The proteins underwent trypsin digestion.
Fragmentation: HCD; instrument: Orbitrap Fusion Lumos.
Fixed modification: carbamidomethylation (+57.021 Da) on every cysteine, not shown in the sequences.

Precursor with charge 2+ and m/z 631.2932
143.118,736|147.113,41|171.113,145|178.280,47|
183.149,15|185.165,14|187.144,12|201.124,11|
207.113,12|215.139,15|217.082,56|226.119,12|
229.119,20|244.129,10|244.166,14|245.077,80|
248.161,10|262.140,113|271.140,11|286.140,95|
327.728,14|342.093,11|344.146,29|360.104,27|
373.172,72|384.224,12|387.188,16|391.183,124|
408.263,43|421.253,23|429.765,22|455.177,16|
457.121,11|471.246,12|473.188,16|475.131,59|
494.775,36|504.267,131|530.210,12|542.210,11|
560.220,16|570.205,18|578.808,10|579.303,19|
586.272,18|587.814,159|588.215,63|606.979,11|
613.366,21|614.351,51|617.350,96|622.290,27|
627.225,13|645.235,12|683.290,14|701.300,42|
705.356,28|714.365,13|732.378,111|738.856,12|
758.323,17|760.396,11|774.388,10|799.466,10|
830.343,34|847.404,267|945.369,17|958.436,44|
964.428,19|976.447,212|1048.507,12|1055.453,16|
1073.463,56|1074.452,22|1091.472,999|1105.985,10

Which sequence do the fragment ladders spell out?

The precursor has m/z 631.2932 and charge 2+, which gives a neutral mass of 1260.572 Da.

y series from the C-terminal end, starting value H2O + H+ (19.018):
y1 147.113: +128.095 = K
y2 262.140: +115.027 = D
y3 391.183: +129.043 = E
y4 504.267: +113.084 = L/I
y5 617.350: +113.083 = L/I
y6 732.378: +115.028 = D
y7 847.404: +115.026 = D
y8 976.447: +129.043 = E
y9 1091.472: +115.025 = D
Remainder from the last y ion to MH+: 170.11 = a mass that would fit A + V, or G + L/I

b ions read from the N-terminal end; the starting point is a proton (1.007):
b2 171.113: +170.106 = a mass that would fit A + V, or G + L/I
b3 286.140: +115.027 = D
b5 530.210: +244.070 = a mass that would fit D + E, or M(+15.99) + P
b6 645.235: +115.025 = D
b7 758.323: +113.088 = L/I

Reading, N- to C-terminus: [gap 170.106]DEDDLLEDK (unresolved stretches are given as masses). Leu and Ile weigh the same, so both are written L.

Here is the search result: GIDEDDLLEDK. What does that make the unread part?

170.106 Da is GI, whose residues add up to 170.106.
Calculated mass 1260.572 Da; observed 1260.572 Da.

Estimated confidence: high, 99%
Matched peaks: y1 (147.113), y2 (262.140), y3 (391.183), y4 (504.267), y5 (617.350), y6 (732.378), y7 (847.404), y8 (976.447), y9 (1091.472), b2 (171.113), b3 (286.140), b5 (530.210), b6 (645.235), b7 (758.323), y2-H2O (244.129), y3-H2O (373.172), y6-H2O (714.365), y8-H2O (958.436), y9-H2O (1073.463), y9-NH3 (1074.452), b6-H2O (627.225), a2 (143.118), prec-H2O 2+ (622.290), ID-CO internal (201.124), DE-CO internal (217.082), ID internal (229.119), DE internal (245.077), DED-H2O internal (342.093), DDL internal (344.146), DED internal (360.104), DLLE internal (471.246), IDED internal (473.188), DEDD internal (475.131)